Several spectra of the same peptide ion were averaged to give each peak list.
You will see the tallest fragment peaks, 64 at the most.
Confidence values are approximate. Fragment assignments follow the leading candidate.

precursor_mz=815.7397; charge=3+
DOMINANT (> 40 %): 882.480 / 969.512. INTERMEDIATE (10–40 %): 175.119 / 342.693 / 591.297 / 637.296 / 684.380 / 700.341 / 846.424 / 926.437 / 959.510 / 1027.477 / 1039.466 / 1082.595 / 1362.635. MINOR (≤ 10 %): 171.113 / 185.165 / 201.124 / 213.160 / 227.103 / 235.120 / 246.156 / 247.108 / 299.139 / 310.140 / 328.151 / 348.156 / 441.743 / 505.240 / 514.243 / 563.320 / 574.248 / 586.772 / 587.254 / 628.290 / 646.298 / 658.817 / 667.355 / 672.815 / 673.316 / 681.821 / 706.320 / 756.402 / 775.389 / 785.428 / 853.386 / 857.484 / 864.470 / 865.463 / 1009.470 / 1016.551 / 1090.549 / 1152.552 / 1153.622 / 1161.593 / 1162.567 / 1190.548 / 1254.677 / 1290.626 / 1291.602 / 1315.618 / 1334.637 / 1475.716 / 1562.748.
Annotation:
y1 +R: 175.119
y2 +A: 246.156
b4: 587.254
b5 +L: 700.341
b7 +PE: 926.437
b8 +T: 1027.477
b8++: 514.243
b9 +Y: 1190.548
b10 +T: 1291.602
b10++: 646.298
b11 +A: 1362.635
b11++: 681.821
b12 +L: 1475.716
b13 +S: 1562.748
b8-H2O: 1009.470
b8-H2O++: 505.240
b9-H2O++: 586.772
b10-H2O++: 637.296
b11-H2O++: 672.815
a9: 1162.567
a11: 1334.637
internal PET-H2O: 310.140
internal PET: 328.151
b11-H2O++ M+1: 673.316
Match: WRDELPETYTALSPTPLNN[Deamidated]AR, probability 0.50 / WRDELPETYTALSPTPLN[Deamidated]NAR, probability 0.45 / WR[Deamidated]DELPETYTALSPTPLNNAR, probability 0.05
The doubt is over which residue is modified.
Protein match: Protein nucleotidyltransferase SelO (selO, P77649)
Location: 9-29

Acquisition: The sample material stems from Escherichia coli. Fragmentation = HCD.